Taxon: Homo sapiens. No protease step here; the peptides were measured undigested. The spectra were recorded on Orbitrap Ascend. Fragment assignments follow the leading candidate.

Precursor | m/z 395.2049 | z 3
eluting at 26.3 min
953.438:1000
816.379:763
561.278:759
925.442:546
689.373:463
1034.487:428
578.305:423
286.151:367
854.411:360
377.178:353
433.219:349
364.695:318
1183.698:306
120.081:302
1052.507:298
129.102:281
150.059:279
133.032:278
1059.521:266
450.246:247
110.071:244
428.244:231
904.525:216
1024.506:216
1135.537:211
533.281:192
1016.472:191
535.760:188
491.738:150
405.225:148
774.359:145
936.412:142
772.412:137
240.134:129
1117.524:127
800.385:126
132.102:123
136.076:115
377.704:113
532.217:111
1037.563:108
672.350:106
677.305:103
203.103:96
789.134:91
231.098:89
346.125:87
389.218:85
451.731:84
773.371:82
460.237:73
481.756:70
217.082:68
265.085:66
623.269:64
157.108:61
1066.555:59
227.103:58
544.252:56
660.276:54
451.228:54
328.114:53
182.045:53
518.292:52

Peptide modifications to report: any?
Nope.

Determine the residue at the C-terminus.
Leucine or isoleucine, L/I.

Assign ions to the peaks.
ion	m/z
imm. H	110.071
y1	132.102
b4	532.217
b5	660.276
b6	816.379
a7	925.442
b7-17	936.412
b7	953.438
a8	1024.506
b8-18	1034.487
b8	1052.507

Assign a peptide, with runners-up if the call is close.
RDMEQRHVL
ID confidence: 98%
Further peaks fit a co-eluting peptide: REFQKTEDM/3 at m/z 395.19, with y1 150.059, y2 265.085, b2 286.151, b3 433.219, b4 561.278, y5 623.269, b5 689.373